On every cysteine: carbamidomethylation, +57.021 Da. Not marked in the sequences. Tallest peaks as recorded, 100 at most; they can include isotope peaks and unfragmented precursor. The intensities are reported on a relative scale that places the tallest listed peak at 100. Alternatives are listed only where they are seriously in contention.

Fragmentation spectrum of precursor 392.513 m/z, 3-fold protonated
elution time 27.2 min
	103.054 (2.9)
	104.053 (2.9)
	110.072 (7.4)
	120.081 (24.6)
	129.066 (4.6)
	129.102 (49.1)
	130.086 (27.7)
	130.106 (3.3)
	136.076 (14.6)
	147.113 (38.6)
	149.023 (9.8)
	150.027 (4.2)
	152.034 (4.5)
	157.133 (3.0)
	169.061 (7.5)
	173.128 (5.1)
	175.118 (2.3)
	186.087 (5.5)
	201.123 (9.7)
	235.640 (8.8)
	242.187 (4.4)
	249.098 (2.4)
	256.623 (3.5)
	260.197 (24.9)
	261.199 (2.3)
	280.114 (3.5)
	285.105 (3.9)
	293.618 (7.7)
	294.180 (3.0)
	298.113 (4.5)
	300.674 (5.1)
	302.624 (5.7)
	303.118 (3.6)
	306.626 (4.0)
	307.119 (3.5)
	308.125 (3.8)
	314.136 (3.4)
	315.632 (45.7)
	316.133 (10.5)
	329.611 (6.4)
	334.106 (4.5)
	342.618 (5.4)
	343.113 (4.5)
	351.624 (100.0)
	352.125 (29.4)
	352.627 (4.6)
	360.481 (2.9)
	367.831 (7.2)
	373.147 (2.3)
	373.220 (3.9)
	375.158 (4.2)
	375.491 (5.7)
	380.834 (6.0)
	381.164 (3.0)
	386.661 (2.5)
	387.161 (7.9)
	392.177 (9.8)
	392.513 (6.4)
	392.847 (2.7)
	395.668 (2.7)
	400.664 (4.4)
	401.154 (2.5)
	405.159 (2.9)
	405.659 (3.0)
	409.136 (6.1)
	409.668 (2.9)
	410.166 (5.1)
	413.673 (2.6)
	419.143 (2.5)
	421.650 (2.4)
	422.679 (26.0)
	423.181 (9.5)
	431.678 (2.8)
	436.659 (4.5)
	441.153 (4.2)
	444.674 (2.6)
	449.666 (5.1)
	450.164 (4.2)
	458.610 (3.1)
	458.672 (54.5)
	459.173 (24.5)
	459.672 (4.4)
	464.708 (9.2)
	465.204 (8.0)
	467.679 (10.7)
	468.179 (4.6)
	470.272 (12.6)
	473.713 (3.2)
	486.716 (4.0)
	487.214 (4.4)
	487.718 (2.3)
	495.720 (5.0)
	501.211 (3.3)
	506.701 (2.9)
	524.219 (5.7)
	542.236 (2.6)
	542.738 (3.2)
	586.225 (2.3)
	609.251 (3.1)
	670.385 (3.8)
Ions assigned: 147.113 is y(1) +K, 260.197 is y(2) +L, 314.136 is y(5)²⁺ +D(+37.95)VD, 395.668 is y(6)²⁺ +Y, 495.720 is y(8)²⁺ +TV, 186.087 is b(2) +GQ, 129.102 is y(1)-H2O, 130.086 is y(1)-NH3, 242.187 is y(2)-H2O, 609.251 is y(5)-H2O, 386.661 is y(6)-H2O²⁺, 486.716 is y(8)-H2O²⁺, 487.214 is y(8)-NH3²⁺, 169.061 is b(2)-NH3, 392.513 is precursor³⁺, 136.076 is immonium Y, 130.106 is y(1)-H2O iso1, 261.199 is y(2) iso1, 392.847 is precursor³⁺ iso1, 487.718 is y(8)-NH3²⁺ iso1
Best candidate: GQTVYDVDLK with a calcium ion in place of two protons (+37.947 Da); the site is not settled
Confidence in the match: very likely, 90%
Source protein: Hemopexin (hpxa, A0A1S3PQV6) | Protein positions: 373-382 | Measured neutral mass: 1174.517 Da

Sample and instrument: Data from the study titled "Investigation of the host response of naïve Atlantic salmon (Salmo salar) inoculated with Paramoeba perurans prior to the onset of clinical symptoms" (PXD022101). The biological material was derived from Salmo salar. Protease used: trypsin. Acquisition details: instrument Q Exactive, fragmentation HCD.